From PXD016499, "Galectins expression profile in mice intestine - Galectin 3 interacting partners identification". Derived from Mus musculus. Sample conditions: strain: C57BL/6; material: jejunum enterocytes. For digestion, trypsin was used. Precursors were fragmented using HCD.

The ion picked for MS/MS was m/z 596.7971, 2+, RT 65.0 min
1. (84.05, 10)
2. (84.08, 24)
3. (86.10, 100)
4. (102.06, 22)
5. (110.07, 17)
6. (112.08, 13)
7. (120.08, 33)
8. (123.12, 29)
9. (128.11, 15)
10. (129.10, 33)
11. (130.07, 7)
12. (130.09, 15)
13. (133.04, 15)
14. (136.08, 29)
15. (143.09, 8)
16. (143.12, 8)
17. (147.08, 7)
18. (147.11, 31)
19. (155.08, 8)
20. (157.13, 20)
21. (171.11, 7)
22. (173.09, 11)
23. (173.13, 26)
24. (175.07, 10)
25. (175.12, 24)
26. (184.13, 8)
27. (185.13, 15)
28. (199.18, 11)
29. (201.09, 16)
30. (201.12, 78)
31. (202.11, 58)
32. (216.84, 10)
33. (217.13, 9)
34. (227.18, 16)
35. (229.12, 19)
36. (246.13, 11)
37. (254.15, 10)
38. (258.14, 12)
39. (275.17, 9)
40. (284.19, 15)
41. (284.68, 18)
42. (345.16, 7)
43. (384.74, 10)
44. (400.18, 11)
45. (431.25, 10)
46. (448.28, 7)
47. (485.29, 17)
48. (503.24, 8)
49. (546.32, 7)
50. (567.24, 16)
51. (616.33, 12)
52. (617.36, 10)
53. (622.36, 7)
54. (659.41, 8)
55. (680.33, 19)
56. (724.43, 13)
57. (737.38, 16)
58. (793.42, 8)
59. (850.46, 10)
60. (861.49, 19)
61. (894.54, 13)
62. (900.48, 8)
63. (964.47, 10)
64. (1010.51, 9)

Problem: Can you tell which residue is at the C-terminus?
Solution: K, lysine.

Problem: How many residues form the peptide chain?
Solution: The peptide has 11 residues.

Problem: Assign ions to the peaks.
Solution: immonium L/I = 86.10, a2 = 201.12, y1-18 = 129.10, y1 = 147.11, immonium K-17 = 84.08, b2 = 229.12, y6 = 680.33, y5 = 567.24, y1-17 = 130.09, a3 = 258.14, y6-64 = 616.33, b4 = 400.18, y9 = 964.47, y9-64 = 900.48, y7 = 793.42, y5-64 = 503.24

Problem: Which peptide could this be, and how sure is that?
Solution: DIGNIISDAM[+15.9949]K 0.99